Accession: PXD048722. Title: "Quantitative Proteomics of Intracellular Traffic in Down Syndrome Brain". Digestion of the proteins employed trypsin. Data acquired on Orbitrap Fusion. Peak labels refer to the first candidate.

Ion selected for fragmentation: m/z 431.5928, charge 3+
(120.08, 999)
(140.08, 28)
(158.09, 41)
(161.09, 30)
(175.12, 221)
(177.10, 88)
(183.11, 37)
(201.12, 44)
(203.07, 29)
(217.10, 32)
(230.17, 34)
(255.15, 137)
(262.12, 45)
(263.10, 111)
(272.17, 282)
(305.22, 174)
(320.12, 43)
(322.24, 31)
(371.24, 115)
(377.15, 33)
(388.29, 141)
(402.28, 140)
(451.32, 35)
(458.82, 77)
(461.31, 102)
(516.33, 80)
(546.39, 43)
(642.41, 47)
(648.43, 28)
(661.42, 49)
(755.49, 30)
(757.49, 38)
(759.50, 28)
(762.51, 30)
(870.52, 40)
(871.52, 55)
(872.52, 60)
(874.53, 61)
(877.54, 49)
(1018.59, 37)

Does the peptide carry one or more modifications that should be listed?
Affirmative: a TMTpro tag on K6.

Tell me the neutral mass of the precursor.
The m/z less the proton mass (1.00728), all multiplied by 3, is 1291.757 Da.

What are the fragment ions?
175.12 (y1) | 272.17 (y2) | 371.24 (y3) | 402.28 (y4 2+) | 458.82 (y5 2+) | 516.33 (y6 2+) | 262.12 (b3) | 377.15 (b4) | 158.09 (y1-NH3) | 255.15 (y2-NH3) | 263.10 (internal FD) | 320.12 (internal GFD) | 546.39 (internal IK[TMTpro]) | 661.42 (internal DIK[TMTpro]) | 120.08 (immonium F) | 305.22 (cleaved tag)

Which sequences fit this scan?
GGFDIK[TMTpro]VPR
Confidence in the match: 99%
Alternative assignments: nothing close

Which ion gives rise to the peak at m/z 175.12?
The peak at m/z 175.12 belongs to y1, i.e. the last residue (R), charge 1+.

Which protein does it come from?
Cytoplasmic FMR1-interacting protein 2 (Cyfip2, Q5SQX6), residues 540 to 548.